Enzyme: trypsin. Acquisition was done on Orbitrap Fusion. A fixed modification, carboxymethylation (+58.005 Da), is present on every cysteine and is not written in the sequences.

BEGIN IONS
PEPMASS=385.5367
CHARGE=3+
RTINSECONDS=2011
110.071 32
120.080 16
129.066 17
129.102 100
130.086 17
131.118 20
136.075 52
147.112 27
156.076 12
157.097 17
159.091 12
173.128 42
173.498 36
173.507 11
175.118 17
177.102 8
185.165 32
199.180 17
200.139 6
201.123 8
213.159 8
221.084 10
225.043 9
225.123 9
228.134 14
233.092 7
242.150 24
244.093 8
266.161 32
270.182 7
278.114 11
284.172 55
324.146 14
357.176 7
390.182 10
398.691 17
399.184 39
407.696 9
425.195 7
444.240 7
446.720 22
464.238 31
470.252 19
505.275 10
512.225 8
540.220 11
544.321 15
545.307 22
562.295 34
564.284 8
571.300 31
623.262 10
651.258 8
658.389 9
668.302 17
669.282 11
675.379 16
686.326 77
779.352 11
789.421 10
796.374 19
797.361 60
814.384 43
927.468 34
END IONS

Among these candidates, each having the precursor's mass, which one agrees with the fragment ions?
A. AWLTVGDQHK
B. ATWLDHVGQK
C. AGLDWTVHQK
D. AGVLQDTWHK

D, sequence AGVLQDTWHK. Count of matched b and y ions: 2 for A, 1 for B, 4 for C and 11 for D.

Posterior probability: 99%
Matched peaks: 129.10 -> y1-H2O, 686.33 -> y5, 797.36 -> y6-NH3, 284.17 -> y2, 814.38 -> y6, 399.18 -> y6-NH3 2+, 927.47 -> y7, 266.16 -> y2-H2O, 110.07 -> H immonium, 185.17 -> int. VL-CO, 571.30 -> y4, 464.24 -> y7 2+, 147.11 -> y1, 242.15 -> int. LQ, 796.37 -> y6-H2O, 470.25 -> y3, 398.69 -> y6-H2O 2+, 130.09 -> y1-NH3, 157.10 -> int. GV, 129.07 -> b2, 228.13 -> b3, 324.15 -> int. WH, 159.09 -> W immonium, 540.22 -> int. DTWH, 407.70 -> y6 2+, 244.09 -> int. QD, 213.16 -> int. VL, 270.18 -> int. GVL, 425.20 -> int. TWH, 357.18 -> int. LQD, 200.14 -> a3